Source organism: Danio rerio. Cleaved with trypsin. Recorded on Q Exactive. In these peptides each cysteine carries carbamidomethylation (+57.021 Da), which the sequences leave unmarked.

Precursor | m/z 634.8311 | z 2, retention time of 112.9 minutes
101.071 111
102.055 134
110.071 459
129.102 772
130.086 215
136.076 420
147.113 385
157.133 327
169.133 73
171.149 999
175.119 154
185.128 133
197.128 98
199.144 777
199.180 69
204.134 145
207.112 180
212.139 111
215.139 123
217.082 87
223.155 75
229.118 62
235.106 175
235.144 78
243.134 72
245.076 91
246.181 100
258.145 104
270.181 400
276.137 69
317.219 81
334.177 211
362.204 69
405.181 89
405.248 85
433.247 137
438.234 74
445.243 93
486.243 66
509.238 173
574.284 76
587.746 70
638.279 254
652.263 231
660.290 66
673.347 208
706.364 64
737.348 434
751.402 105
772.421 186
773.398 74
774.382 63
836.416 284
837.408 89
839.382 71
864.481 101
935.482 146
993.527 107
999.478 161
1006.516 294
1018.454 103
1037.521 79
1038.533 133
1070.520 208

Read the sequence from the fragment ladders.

Precursor record: m/z 634.8311 | charge 2+ | neutral mass 1267.648 Da.

The y-ion series, read from the C-terminus, with a start of 19.018 (water plus a proton):
y1 147.113: +128.095 = K
y3 362.204: +215.091 = a gap that could be N + T, or Q + S
y4 509.238: +147.034 = M(+15.99)
y5 638.279: +129.041 = E
y6 737.348: +99.069 = V
y7 836.416: +99.068 = V
y8 999.478: +163.062 = Y
y9 1070.520: +71.042 = A
From the last y ion to the whole peptide (MH+): 198.13 = a mass that would fit V + V

b ladder, read from the N-terminal end, beginning with a proton (1.007):
b2 199.144: +198.137 = a mass that would fit V + V
b3 270.181: +71.037 = A
b4 433.247: +163.066 = Y

That gives [gap 198.137]AYVVEM(+15.99)[gap 215.091]K; these steps do not settle the rest.

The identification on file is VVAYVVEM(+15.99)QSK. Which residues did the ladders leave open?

VV accounts for the 198.137 gap (calc. 198.137).
QS accounts for the 215.091 gap (calc. 215.091).
Total: 1267.648 Da calculated, 1267.648 Da from the precursor.

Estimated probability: 99%
Assignments:
| m/z | ion |
|---|---|
| 171.149 | a2 |
| 199.144 | b2 |
| 129.102 | y1-H2O |
| 737.348 | y6 |
| 136.076 | Y immonium |
| 270.181 | b3 |
| 147.113 | y1 |
| 1006.516 | y9-CH4SO |
| 836.416 | y7 |
| 638.279 | y5 |
| 130.086 | y1-NH3 |
| 334.177 | int VAY |
| 1070.520 | y9 |
| 673.347 | y6-CH4SO |
| 772.421 | y7-CH4SO |
| 207.112 | int AY-CO |
| 235.106 | int AY |
| 509.238 | y4 |
| 999.478 | y8 |
| 935.482 | y8-CH4SO |
| 433.247 | b4 |
| 102.055 | E immonium |
| 101.071 | Q immonium |
| 445.243 | y4-CH4SO |
| 405.248 | a4 |
| 574.284 | y5-CH4SO |
| 362.204 | y3 |
| 229.118 | int VE |
Likely interfering peptide: M(+15.99)KEIAEAYLGK, charge 2, m/z 634.83; its peaks: y2 204.134, b2 276.137, y3 317.219, b3 405.181, y7 751.402, y8 864.481, y9 993.527